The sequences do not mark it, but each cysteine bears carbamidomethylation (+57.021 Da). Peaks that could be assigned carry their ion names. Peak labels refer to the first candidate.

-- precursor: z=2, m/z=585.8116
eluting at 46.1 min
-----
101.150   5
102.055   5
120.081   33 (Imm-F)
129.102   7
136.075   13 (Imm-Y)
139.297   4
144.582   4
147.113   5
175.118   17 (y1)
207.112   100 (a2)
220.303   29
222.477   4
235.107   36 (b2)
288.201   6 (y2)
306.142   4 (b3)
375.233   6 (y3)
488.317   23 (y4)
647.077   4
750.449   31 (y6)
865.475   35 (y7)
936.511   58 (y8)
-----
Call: SFADYVLSIR
Conf.: 0.99
Modifications: none
Bonds covered: 7 of 9
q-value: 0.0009
Order not shown by the fragments: S1-F2, Y5-V6

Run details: Recorded for this sample: organism: Homo sapiens; material: ancient dental calculus; protein fraction: insoluble (GuHCl). Protein cleavage by trypsin.